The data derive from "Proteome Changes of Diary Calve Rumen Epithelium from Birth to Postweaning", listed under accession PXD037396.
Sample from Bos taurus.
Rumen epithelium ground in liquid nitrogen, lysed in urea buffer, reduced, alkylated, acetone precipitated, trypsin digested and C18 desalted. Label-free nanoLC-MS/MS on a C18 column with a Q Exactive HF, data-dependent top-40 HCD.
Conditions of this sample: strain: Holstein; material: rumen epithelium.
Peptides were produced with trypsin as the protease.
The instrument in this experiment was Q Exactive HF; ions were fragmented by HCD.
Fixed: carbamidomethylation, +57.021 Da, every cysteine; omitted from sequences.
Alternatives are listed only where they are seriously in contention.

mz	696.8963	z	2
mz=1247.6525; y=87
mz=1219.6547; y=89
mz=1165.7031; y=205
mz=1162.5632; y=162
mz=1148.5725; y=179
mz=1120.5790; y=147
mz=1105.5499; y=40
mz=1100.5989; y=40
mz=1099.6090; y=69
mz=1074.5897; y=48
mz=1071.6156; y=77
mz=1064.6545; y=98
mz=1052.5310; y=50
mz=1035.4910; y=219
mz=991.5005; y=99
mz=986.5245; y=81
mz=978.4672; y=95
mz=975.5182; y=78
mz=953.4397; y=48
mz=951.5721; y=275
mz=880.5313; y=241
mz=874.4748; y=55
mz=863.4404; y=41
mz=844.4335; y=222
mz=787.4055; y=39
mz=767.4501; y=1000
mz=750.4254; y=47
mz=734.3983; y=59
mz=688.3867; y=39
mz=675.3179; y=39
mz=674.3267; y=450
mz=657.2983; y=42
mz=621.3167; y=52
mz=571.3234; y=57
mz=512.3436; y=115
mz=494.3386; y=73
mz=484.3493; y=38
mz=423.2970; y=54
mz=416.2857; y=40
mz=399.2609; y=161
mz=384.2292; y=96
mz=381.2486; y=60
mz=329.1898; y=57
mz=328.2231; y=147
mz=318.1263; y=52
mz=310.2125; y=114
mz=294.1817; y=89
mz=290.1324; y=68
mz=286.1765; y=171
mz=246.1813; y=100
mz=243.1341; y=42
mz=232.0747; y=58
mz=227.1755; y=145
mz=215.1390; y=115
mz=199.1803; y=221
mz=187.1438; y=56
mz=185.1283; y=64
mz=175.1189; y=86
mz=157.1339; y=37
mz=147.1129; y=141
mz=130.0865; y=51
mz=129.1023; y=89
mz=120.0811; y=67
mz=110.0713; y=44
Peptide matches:
1) RVSVELTNSLFK, 90%
Elemental formula: C62H105N17O19; Bond coverage: 4 of 11; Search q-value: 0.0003; Protein's organism: Bos taurus
Explained peaks:
  120.08 Imm-F
  129.10 y1-H2O
  130.09 y1-NH3
  147.11 y1
  286.18 internal-VSV
  294.18 y2
  384.23 b7-H2O++
  571.32 b5
  688.39 p-NH3++
  767.45 b7-H2O
  986.52 b9
  1071.62 a10
  1099.61 b10
  1120.58 y10-NH3
  1219.65 y11-NH3
Probably mixed in: ACGNFGIPCELR/2 at m/z 697.32, with y1 175.12, b2 232.07, y5 674.33, y7 844.43, y8 991.50, y9 1105.55, y10 1162.56